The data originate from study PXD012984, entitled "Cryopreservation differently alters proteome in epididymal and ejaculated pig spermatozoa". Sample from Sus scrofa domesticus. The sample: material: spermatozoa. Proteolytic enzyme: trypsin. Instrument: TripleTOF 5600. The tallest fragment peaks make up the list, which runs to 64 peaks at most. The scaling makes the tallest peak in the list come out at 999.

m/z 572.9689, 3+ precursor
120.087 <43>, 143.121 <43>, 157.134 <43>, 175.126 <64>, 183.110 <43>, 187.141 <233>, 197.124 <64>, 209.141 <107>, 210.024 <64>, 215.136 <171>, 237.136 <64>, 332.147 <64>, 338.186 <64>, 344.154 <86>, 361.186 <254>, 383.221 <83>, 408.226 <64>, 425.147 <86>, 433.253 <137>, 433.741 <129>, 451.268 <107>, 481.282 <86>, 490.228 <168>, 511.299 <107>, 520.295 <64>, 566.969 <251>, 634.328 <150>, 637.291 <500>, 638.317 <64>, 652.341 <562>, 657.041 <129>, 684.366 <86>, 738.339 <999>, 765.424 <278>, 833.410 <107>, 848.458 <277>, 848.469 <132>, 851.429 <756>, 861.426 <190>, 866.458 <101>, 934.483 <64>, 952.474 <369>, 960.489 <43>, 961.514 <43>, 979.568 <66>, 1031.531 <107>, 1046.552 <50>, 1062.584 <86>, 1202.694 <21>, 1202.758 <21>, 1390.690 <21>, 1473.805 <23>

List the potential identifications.
#1 HVTISNLTLTFEGER (very strong)

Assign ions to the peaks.
y6+ (738.34), y7+ (851.43), b6+ (652.34), y5+ (637.29), y8+ (952.47), b7+ (765.42), b8-H2O+ (848.46), y3+ (361.19), prec-H2O+++ (566.97), y4+ (490.23), b6-H2O+ (634.33), b4-H2O+ (433.25), b8++ (433.74), a2+ (209.14), b4+ (451.27), y7-H2O+ (833.41), b8+ (866.46), y3-NH3+ (344.15), b9-H2O++ (481.28), b10-H2O+ (1062.58), b7++ (383.22), b9+ (979.57), b2+ (237.14), b3+ (338.19), b5-H2O+ (520.30)

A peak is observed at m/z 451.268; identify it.
The ion b4+ accounts for m/z 451.268: the first 4 residues (HVTI), charge 1+.

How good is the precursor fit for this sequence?
Against the calculated m/z of 572.9687, the error is +0.4 ppm.

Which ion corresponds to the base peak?
The identity of the m/z 738.339 peak is y6+: the last 6 residues (TFEGER), charge 1+.

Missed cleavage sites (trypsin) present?
Count: 0.